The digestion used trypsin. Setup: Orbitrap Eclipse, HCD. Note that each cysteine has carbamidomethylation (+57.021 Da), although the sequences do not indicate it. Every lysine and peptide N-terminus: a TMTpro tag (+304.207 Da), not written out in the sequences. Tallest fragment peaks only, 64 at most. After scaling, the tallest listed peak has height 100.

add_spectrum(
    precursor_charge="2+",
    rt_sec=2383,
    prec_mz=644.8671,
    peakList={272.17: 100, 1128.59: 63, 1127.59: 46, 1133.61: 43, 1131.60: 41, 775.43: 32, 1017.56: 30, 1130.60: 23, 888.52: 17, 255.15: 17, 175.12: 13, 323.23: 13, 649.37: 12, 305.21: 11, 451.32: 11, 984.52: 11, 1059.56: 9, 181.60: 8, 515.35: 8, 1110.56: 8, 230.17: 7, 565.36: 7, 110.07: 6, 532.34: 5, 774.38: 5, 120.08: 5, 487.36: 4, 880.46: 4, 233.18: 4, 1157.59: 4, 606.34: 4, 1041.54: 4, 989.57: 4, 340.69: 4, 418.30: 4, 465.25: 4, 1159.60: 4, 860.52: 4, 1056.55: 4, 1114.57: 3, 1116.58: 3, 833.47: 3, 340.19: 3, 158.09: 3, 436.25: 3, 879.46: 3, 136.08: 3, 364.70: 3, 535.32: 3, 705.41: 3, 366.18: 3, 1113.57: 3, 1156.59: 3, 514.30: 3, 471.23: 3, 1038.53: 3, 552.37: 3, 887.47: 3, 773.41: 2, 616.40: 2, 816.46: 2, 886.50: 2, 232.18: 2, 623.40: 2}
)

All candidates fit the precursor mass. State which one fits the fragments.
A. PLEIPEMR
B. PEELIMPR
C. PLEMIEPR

Pick C, PLEMIEPR. Matched ions (b and y): 4 for A, 4 for B and 9 for C.

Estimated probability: 0.99
Interpreted peaks: 158.09 [y1-NH3]; 175.12 [y1]; 255.15 [y2-NH3]; 272.17 [y2]; 305.21 [intact tag]; 471.23 [int(MIEP)]; 487.36 [a2]; 514.30 [y4]; 515.35 [b2]; 616.40 [a3]; 774.38 [y6]; 775.43 [b4]; 860.52 [a5]; 887.47 [y7]; 888.52 [b5]; 989.57 [a6]; 1017.56 [b6]